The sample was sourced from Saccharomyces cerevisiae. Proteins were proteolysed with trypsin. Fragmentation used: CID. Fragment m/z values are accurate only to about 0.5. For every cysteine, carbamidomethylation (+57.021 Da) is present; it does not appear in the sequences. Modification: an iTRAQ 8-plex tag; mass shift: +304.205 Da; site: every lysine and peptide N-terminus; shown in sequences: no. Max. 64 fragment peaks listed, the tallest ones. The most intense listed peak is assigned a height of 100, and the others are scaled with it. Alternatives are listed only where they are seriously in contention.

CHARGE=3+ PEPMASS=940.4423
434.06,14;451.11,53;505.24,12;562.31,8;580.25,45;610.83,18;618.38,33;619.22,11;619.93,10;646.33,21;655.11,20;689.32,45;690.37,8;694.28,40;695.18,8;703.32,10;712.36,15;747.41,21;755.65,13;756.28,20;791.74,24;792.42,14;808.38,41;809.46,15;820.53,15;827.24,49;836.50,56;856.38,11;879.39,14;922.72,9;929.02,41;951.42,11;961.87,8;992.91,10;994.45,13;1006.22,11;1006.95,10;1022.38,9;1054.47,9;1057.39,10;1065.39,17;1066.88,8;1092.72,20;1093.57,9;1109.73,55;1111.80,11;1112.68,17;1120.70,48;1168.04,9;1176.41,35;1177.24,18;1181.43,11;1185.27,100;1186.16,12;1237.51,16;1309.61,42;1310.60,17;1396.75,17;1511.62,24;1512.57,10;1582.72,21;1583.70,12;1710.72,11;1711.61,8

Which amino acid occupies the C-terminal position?
K, that is, lysine.

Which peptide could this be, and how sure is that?
EALAFDNDESDAQDDANNEK
Certainty: very high
Other possibilities: none close

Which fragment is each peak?
b1 434.06, y1 451.11, b2 505.24, y2-18 562.31, y2 580.25, b3 618.38, b3 isotope 619.22, b4 689.32, b4 isotope 690.37, y3 694.28, y3 isotope 695.18, y10^2+ 712.36, b11^2+ or y11^2+ 756.28, b12^2+ 791.74, y4 808.38, y4 isotope 809.46, y12^2+ 820.53, b5 836.50, b13^2+ 856.38, y5 879.39, b6 951.42, b15-18^2+ 961.87, y15^2+ 992.91, y6 994.45, b17-18^2+ 1054.47, b7 1065.39, y7 1109.73, b18^2+ 1120.70, b19^2+ 1185.27, y8 1237.51, b9 1309.61, b9 isotope 1310.60, b10 1396.75, b11 1511.62, b11 isotope 1512.57, b12 1582.72, b12 isotope 1583.70, b13 1710.72, b13 isotope 1711.61